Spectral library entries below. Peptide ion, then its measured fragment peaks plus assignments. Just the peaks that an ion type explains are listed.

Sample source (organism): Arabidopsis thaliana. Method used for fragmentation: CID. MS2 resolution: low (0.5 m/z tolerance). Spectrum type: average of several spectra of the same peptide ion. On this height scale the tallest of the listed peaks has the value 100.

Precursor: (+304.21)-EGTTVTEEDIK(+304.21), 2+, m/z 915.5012
[
(1022.52, 14) [b7]
(1023.55, 6) [b7 13C]
(1038.57, 30) [y6]
(1248.55, 13) [b9-H2O]
(1266.66, 100) [b9]
(1267.62, 47) [b9 13C]
(1379.71, 32) [b10]
(1380.77, 17) [b10 13C]
(1396.81, 32) [y10]
(1397.78, 20) [y10 13C]
]
Reliability: 99%

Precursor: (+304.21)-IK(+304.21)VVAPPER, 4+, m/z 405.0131
[
(249.70, 23) [y4++]
(334.87, 19) [y6++]
(425.85, 38) [b2++]
(475.30, 88) [b3++]
(498.25, 100) [y4]
(499.37, 24) [y4 13C]
(524.88, 35) [b4++]
(560.57, 32) [b5++]
(569.31, 54) [y5]
(570.41, 15) [y5 13C]
(668.48, 13) [y6]
(669.35, 6) [y6 13C]
]
Reliability: 95%

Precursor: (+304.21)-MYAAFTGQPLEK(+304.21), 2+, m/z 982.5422
[
(436.36, 32) [b1]
(571.48, 9) [a2]
(580.51, 12) [y2]
(670.43, 39) [b3]
(671.54, 13) [b3 13C]
(741.44, 52) [b4]
(742.43, 14) [b4 13C]
(790.54, 100) [y4]
(791.55, 33) [y4 13C]
(860.56, 13) [a5]
(888.55, 45) [b5]
(889.57, 16) [b5 13C]
(900.67, 9) [y5-H2O]
(901.65, 16) [y5-NH3]
(1046.63, 14) [b7]
(1174.65, 99) [b8]
(1175.63, 51) [b8 13C]
(1205.71, 4) [y8-H2O]
(1223.83, 36) [y8]
(1224.75, 24) [y8 13C]
(1294.77, 30) [y9]
(1365.69, 28) [y10]
(1513.74, 38) [b11]
(1514.88, 29) [b11 13C]
(1528.84, 48) [y11]
(1529.87, 29) [y11 13C]
]
Reliability: 99%

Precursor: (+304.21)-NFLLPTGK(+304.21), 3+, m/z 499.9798
[
(340.30, 8) [b3++]
(344.88, 68) [y4-H2O++]
(353.85, 100) [y4++]
(396.90, 32) [b4++]
(451.41, 14) [y1]
(452.41, 2) [y1 13C]
(508.42, 4) [y2]
(566.39, 5) [b2]
(567.44, 2) [b2 13C]
(679.35, 23) [b3]
(680.52, 4) [b3 13C]
(688.52, 12) [y4-H2O]
(689.59, 2) [y4-H2O 13C]
(706.41, 30) [y4]
(707.57, 6) [y4 13C]
(792.63, 82) [b4]
(793.57, 19) [b4 13C]
]
Reliability: 98%